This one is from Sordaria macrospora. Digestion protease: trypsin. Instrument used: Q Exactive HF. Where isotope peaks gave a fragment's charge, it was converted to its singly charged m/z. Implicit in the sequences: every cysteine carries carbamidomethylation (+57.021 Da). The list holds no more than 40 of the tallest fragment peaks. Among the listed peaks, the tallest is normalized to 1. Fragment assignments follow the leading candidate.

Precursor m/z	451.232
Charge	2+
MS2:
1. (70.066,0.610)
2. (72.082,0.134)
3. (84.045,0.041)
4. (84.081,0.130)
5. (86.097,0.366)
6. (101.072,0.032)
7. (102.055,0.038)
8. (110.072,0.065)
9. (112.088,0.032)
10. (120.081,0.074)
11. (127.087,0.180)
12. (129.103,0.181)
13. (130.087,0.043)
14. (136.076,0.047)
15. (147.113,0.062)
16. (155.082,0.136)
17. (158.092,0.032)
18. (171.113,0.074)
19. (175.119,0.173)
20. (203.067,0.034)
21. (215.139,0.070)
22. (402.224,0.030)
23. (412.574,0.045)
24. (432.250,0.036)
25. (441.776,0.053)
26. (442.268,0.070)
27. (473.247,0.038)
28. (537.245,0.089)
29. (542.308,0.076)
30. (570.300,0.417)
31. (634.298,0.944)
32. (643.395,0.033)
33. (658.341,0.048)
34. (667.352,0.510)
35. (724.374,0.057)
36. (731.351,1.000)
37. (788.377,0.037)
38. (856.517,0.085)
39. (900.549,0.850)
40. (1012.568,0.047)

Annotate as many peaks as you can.
immonium P (70.066) | immonium L/I (86.097) | immonium R-NH3 (112.088) | internal GP-CO (127.087) | internal GP (155.082) | y(1)-NH3 (158.092) | b(2) (171.113) | y(1) (175.119) | y(5)-CH4SO (473.247) | y(5) (537.245) | y(6)-CH4SO (570.300) | y(6) (634.298) | y(7)-CH4SO (667.352) | y(8)-CH4SO (724.374) | y(7) (731.351) | y(8) (788.377)

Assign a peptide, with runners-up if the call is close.
1. IGPPGSAM[Oxidation]R - 99%

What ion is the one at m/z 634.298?
For m/z 634.298, the assignment is y(6): the last 6 residues (PGSAMR), charge 1+.

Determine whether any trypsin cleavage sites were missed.
No missed sites.